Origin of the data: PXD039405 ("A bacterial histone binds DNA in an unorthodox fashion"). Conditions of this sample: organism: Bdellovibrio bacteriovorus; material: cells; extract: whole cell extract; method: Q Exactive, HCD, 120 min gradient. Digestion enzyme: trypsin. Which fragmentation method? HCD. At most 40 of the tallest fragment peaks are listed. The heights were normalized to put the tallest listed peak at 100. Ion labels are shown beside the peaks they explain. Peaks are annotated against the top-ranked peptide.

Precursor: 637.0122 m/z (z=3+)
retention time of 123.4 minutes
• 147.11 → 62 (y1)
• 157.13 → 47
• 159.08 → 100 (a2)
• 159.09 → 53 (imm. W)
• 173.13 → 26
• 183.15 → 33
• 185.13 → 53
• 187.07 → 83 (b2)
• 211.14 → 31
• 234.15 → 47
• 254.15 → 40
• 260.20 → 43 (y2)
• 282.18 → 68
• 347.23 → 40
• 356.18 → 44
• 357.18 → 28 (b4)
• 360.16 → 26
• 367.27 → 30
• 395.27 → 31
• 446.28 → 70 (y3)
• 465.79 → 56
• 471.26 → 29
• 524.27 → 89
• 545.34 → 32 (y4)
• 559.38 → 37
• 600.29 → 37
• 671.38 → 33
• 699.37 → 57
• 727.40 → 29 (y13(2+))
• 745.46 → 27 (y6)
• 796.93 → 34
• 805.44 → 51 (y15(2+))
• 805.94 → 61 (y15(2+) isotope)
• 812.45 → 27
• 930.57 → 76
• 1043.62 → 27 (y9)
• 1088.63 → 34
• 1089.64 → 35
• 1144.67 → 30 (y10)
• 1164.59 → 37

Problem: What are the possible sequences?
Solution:
  DALGVDGHTGQLTVVWLK, probability 0.99

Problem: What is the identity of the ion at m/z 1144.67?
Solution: That's y10 at m/z 1144.67, in other words the last 10 residues (TGQLTVVWLK), charge 1+.

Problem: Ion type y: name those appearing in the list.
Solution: y1, y2, y3, y4, y6, y9, y10, y13 and y15.

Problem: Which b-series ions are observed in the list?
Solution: b2 and b4.